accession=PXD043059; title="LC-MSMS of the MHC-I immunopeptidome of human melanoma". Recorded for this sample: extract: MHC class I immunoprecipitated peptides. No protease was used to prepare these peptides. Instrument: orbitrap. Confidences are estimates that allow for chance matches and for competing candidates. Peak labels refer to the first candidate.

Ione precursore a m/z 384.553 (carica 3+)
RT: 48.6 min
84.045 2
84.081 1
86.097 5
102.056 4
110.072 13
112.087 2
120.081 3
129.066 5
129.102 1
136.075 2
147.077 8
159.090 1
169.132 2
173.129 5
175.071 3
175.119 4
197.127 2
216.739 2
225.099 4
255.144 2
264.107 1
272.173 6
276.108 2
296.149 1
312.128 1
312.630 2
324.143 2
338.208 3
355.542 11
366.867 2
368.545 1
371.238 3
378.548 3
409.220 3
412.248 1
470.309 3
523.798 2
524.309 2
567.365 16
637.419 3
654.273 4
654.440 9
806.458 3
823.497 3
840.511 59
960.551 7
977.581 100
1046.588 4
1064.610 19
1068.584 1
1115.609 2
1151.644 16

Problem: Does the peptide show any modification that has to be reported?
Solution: None to report.

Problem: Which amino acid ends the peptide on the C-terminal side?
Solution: The residue is arginine (R).

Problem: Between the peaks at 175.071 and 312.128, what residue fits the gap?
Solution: A residue mass of 137.059, that of histidine (H), matches the observed gap of 137.057.

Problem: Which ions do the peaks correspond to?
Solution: 86.097 is Imm-L/I | 110.072 is Imm-H | 112.087 is Imm-R-NH3 | 147.077 is a_2+ | 159.090 is Imm-W | 175.071 is b_2+ | 175.119 is y_1+ | 225.099 is int. SH | 255.144 is y_2-NH3+ | 272.173 is y_2+ | 296.149 is int. HW-CO | 312.128 is b_3+ | 324.143 is int. HW | 355.542 is y_8+++ | 378.548 is parent-H2O+++ | 412.248 is y_6-NH3++ | 523.798 is y_8-H2O++ | 637.419 is y_5-NH3+ | 654.440 is y_5+ | 823.497 is y_6-NH3+ | 840.511 is y_6+ | 960.551 is y_7-NH3+ | 977.581 is y_7+ | 1046.588 is y_8-H2O+ | 1064.610 is y_8+ | 1151.644 is parent+

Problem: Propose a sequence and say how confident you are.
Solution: SSHWLRLPR
Est. probability: 0.99